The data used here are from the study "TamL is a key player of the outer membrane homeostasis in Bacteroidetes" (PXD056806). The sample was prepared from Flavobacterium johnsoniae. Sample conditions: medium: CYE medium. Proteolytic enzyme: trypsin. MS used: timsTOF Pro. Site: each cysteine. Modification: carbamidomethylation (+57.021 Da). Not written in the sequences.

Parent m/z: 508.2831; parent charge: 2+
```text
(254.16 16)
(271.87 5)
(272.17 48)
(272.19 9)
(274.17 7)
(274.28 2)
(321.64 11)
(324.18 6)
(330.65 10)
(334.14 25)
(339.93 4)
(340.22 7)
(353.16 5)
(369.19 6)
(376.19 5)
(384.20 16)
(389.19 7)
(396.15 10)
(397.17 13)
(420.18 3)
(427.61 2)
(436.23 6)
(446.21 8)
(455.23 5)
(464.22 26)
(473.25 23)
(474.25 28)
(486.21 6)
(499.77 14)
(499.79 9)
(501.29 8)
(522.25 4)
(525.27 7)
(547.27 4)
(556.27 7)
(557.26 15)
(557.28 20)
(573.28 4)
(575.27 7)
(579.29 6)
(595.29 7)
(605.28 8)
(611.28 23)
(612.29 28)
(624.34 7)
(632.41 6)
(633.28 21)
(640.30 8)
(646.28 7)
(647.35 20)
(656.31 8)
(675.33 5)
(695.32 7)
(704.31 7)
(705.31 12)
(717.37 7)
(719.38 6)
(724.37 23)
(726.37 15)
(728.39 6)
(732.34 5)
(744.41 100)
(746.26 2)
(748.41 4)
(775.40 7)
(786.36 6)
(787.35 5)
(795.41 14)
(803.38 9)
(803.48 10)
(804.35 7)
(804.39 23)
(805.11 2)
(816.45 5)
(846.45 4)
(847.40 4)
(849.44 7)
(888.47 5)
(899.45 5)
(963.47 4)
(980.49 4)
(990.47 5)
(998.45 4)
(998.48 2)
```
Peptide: GLTPFIDPR - 80%; alternatively another sequence or form - 20%
Observed mass: 1014.552 Da
Labelled peaks:
y2-H2O 254.16
y2 272.17
y5^2 324.18
y3-H2O 369.19
internal FID 376.19
p-NH3^2 499.77
y5 647.35
b7-H2O 726.37
b7 744.41